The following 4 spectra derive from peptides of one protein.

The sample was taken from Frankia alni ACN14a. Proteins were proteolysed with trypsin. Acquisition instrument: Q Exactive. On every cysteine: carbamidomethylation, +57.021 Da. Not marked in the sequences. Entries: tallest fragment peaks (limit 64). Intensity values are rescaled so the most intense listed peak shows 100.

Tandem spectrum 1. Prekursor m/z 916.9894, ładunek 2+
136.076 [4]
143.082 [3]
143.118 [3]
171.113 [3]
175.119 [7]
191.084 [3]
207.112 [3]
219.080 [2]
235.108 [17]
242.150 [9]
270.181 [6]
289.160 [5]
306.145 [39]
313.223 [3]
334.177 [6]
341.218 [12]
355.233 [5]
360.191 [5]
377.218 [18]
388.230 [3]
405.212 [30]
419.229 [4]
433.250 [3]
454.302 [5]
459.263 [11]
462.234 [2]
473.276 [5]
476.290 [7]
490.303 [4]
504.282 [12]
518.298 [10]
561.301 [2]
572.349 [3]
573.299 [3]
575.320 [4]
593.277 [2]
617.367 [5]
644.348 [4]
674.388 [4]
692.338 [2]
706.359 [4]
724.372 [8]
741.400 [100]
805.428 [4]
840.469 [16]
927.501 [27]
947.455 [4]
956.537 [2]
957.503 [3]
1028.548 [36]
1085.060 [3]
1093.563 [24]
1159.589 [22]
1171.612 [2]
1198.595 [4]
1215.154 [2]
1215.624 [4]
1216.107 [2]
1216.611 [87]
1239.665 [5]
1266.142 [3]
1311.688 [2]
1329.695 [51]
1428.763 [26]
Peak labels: y1 175.12, y2 289.16, y3 388.23, y4 459.26, y6 644.35, y7 741.40, y8 840.47, y9 927.50, y10 1028.55, y11 1159.59, y12 1216.61, y13 1329.70, y14 1428.76, b2 235.11, b3 306.15, b4 405.21, b5 504.28, b6 617.37, b7 674.39, b8 805.43, y7-NH3 724.37, y12-H2O 1198.60, y13-H2O 1311.69, b12-H2O 1171.61, a2 207.11, a4 377.22, a5 476.29, AA internal 143.08, AV-CO internal 143.12, AV internal 171.11, AAV internal 242.15, AVV internal 270.18, AAVV internal 341.22, imm. Y 136.08
Putative peptide: YAAVVLGMTSVPGQAVNR (0.99)

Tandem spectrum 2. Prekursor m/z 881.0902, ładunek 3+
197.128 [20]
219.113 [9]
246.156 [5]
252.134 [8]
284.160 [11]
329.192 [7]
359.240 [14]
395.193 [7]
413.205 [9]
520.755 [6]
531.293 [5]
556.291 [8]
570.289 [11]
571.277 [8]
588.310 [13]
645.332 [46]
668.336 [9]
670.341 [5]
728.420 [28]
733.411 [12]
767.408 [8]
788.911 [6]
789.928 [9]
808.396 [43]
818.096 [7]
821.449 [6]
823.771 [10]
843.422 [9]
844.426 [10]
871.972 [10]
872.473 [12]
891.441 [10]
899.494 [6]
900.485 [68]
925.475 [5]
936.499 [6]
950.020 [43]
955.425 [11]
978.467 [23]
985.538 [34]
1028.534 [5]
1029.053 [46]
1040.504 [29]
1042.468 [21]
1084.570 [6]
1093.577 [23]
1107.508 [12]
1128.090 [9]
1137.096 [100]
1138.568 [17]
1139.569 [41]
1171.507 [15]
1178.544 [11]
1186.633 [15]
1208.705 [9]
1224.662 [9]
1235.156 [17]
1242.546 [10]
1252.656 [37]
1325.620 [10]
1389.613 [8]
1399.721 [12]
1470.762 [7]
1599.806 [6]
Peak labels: y2 246.16, y3 359.24, y5 531.29, y6 588.31, y7 645.33, y8 808.40, y9 955.43, y10 1042.47, y11 1171.51, y12 1242.55, y13 1389.61, b9 925.48, b10 1040.50, b10^2 520.76, b11 1139.57, b11^2 570.29, b12 1252.66, b13 1399.72, b14 1470.76, b15 1599.81, y10-CH4SO 978.47, y11-CH4SO 1107.51, y12-CH4SO 1178.54, y13-CH4SO 1325.62, a12 1224.66, PARIDD internal 668.34
Putative peptide: SGLDPARIDDVIFAESM[+15.9949]YGGGDLAR (0.99)

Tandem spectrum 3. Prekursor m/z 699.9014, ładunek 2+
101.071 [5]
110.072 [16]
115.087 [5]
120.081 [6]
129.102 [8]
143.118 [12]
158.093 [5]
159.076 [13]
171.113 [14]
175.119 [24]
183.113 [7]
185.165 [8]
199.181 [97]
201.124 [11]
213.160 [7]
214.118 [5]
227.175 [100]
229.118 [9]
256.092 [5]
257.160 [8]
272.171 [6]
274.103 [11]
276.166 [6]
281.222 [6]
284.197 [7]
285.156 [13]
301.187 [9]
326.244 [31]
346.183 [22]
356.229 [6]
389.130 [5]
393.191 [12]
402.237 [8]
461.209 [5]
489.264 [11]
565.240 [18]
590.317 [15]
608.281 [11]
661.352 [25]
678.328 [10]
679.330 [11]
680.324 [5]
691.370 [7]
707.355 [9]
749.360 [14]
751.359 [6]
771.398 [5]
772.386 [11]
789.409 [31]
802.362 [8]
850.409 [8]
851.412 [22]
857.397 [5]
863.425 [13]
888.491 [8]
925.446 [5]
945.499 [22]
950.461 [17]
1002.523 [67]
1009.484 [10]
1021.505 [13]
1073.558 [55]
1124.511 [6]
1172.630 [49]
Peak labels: y3 301.19, y4 402.24, y5 489.26, y6 590.32, y7 661.35, y8 789.41, y10 945.50, y11 1002.52, y12 1073.56, y13 1172.63, b2 227.18, b3 326.24, y1-H2O 129.10, y8-H2O 771.40, y8-NH3 772.39, a2 199.18, VA-CO internal 143.12, VA internal 171.11, IV-CO internal 185.17, IV internal 213.16, GGV internal 214.12, IVA internal 284.20, GVQ internal 285.16, imm. Q 101.07
Putative peptide: IIVAGGVQATSTGPK (0.99)
Looks chimeric with: TGDDGTTALGDMSR (2+), giving b2 159.08, y1 175.12, b3 274.10, b4 389.13, y3 393.19, y5 565.24, y6 678.33, y7 749.36, y8 850.41

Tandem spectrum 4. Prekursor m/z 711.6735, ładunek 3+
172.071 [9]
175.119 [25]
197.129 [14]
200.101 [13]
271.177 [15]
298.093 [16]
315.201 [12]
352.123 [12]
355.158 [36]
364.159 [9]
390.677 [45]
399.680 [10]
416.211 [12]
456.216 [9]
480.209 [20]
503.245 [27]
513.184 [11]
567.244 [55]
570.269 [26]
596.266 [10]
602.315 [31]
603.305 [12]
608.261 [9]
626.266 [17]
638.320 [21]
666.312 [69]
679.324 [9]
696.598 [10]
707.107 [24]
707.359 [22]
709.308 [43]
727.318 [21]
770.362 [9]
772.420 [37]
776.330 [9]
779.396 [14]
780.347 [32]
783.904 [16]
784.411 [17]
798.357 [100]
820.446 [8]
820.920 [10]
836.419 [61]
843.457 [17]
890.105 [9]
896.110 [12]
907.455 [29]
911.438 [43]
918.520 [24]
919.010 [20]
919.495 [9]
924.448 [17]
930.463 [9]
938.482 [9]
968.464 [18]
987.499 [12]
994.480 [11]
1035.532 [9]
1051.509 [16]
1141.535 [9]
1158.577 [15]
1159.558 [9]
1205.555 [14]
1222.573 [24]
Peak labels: y4 480.21, y5 567.24, y6 666.31, y7 779.40, y8 836.42, y9 907.46, y10 994.48, y11 1051.51, y13 1222.57, b2 298.09, b5 513.18, b6 626.27, b7 727.32, b7^2 364.16, b8 798.36, b8^2 399.68, b9 911.44, b9^2 456.22, b10 968.46, b12^2 570.27, y4-CH4SO 416.21, y5-CH4SO 503.25, y6-CH4SO 602.32, y8-CH4SO 772.42, y9-CH4SO 843.46, y13-CH4SO 1158.58, y13-NH3 1205.56, b6-H2O 608.26, b7-H2O 709.31, b7-H2O^2 355.16, b8-H2O 780.35, b8-H2O^2 390.68, a8 770.36, GN internal 172.07
Putative peptide: HCAGSLTAIGNGSAGIVSGM[+15.9949]EK (0.99)

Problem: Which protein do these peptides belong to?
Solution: Probable acetyl-CoA acetyltransferase (FRAAL3973, Q0RIQ2).

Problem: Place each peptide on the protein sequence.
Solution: SGLDPARIDDVIFAESMYGGGDLAR (42-66), YAAVVLGMTSVPGQAVNR (67-84), HCAGSLTAIGNGSAGIVSGMEK (85-106), IIVAGGVQATSTGPK (107-121).

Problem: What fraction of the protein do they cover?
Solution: 80 of 390 residues covered (21%).